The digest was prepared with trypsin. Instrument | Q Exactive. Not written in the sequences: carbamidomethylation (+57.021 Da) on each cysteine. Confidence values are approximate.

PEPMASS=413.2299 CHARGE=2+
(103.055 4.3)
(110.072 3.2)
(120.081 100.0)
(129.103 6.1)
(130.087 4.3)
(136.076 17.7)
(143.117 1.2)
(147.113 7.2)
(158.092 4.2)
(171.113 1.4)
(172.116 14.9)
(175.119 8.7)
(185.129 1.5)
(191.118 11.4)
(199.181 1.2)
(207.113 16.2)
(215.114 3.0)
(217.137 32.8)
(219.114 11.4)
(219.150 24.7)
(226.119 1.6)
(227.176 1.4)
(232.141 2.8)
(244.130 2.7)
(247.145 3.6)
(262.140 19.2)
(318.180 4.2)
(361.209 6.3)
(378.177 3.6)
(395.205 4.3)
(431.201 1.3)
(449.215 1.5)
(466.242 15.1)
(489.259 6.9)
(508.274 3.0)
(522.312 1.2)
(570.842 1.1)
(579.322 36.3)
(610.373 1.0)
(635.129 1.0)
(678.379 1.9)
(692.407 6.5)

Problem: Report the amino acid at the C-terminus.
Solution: K (lysine).

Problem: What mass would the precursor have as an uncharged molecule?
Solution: 824.445 Da, which is the difference m/z − 1.00728 multiplied by 2.

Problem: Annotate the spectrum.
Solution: imm. F (120.08), y_1-H2O (129.10), y_1-NH3 (130.09), internal GI-CO (143.12), y_1 (147.11), internal GI (171.11), a_2 (219.15), y_2-H2O (244.13), b_2 (247.15), y_2 (262.14), internal FGI (318.18), y_6 (678.38)

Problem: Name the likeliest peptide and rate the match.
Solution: FVFGIDK
Estimated confidence: very likely, 95%
Probable co-eluting peptide: MLLAYGR, charge 2, m/z 412.23; its peaks: y_1 (175.12), y_2 (232.14), y_3 (395.21), y_4 (466.24), y_5 (579.32), y_6 (692.41)